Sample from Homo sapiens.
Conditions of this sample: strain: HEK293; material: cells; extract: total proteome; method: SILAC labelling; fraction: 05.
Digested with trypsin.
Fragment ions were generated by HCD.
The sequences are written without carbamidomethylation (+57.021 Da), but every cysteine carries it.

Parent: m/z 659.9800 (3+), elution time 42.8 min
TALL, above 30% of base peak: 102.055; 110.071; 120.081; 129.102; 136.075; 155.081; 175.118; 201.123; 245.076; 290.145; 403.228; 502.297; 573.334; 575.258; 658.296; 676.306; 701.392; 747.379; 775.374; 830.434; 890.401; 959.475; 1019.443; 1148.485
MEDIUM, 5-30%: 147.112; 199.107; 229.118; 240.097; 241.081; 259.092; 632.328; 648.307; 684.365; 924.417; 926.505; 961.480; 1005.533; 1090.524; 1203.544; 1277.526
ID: ERSMATVDEEEQAVLDR
How sure: probable
Competing matches: none found
Modified residues: none
Formula: C79H132N24O33S
Theoretical neutral mass: 1976.9109 Da
Error: +3.7 ppm
Share of listed intensity explained: 76%
Bonds covered: 12 of 16
Protein match: NudC domain-containing protein 3 (NUDCD3, Q8IVD9)
Residues: 291-307
Measured neutral mass: 1976.918 Da
Residues whose order the peaks leave open: E1-A5
Labelled peaks:
- 102.055: a1
- 175.118: y1
- 201.123: internal TV
- 229.118: internal LD
- 241.081: internal EE-H2O
- 245.076: internal DE
- 259.092: internal EE
- 290.145: y2
- 403.228: y3
- 502.297: y4
- 573.334: y5
- 575.258: b5
- 648.307: a6
- 658.296: b6-H2O
- 676.306: b6
- 684.365: y6-NH3
- 701.392: y6
- 747.379: a7
- 775.374: b7
- 830.434: y7
- 890.401: b8
- 959.475: y8
- 1019.443: b9
- 1148.485: b10
- 1203.544: y10
- 1277.526: b11